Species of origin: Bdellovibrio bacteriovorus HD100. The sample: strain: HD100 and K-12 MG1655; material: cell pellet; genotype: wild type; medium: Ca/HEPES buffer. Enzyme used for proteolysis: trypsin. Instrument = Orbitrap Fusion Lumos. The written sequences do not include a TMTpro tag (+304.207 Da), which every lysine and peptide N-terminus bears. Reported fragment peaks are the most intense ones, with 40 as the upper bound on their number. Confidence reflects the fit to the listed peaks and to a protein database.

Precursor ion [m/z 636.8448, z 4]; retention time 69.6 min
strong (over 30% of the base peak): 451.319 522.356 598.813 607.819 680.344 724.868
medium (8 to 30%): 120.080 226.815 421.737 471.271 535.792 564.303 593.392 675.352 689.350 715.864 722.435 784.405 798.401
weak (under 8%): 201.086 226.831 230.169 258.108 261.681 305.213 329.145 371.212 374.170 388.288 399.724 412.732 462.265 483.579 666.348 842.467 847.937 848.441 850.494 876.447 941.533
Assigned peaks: y1 at 451.319; y2 at 522.356; y2++ at 261.681; y3 at 593.392; y4 at 722.435; y6 at 850.494; b4++ at 371.212; b5 at 842.467; b5++ at 421.737; b6 at 941.533; b6++ at 471.271; b7++ at 535.792; b8++ at 564.303; b9++ at 607.819; b10++ at 689.350; b11++ at 724.868; b12++ at 798.401; b13++ at 847.937; b14++ at 876.447; b5-H2O++ at 412.732; b6-H2O++ at 462.265; b9-H2O++ at 598.813; b10-H2O++ at 680.344; b11-H2O++ at 715.864; internal-AE at 201.086; internal-GAE at 258.108; internal-GAEA at 329.145; imm F at 120.080; cleaved tag at 305.213; b13++ M+1 at 848.441
ID: AIDHTVEGSYAFVGAEAAK
Match probability: 0.99
Theoretical neutral mass: 2543.3517 Da | Intensity explained: 90% | Cleavages seen: 15 of 18 | From protein: Ribonuclease Y 1 (rny1, Q6MNQ3) | Protein positions: 374-392 | Taxon: Bdellovibrio bacteriovorus | Precursor neutral mass: 2543.350 Da | Order not shown by the fragments: A1-H4